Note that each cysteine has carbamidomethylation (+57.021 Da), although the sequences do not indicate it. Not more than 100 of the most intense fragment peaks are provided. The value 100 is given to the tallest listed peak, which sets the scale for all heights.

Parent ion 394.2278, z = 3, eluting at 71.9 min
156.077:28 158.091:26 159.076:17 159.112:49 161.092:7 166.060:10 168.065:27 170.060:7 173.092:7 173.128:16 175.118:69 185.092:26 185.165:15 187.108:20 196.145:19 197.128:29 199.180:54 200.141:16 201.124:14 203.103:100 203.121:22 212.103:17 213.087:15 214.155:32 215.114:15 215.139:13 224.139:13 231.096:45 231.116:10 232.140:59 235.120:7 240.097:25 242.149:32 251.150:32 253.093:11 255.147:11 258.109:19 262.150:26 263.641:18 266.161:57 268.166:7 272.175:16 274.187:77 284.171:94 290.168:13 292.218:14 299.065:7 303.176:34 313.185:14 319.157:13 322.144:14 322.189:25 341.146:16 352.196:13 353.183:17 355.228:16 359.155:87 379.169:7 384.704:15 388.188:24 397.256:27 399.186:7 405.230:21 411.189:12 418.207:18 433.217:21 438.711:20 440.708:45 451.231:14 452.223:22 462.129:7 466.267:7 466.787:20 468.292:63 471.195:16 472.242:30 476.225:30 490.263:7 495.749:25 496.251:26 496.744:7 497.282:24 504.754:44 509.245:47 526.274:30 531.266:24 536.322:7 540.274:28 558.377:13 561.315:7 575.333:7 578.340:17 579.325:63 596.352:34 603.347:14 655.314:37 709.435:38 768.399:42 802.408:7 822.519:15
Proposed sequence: TEQLLQALHK
Conf.: 0.99
Next best: none close
Modified residues: none
Formula: C52H89N15O16
Species: Ruegeria pomeroyi
Stretches of unproven order: T1-E2, H9-K10
Labelled peaks:
203.103 a2
213.087 b2-H2O
231.096 b2
266.161 y2-H2O
284.171 y2
290.168 y5-NH3++
313.185 LQA internal
322.189 ALH internal
341.146 b3-H2O
359.155 b3
397.256 y3
468.292 y4
472.242 b4
579.325 y5-NH3
596.352 y5
709.435 y6
822.519 y7

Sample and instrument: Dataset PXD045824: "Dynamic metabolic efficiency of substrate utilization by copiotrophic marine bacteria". Species listed for the study: Alteromonas macleodii and Ruegeria pomeroyi DSS-3. The sample: strain: DSS-3; material: cells; medium: acetate. Proteins were digested with trypsin. For these measurements the instrument was Orbitrap Fusion.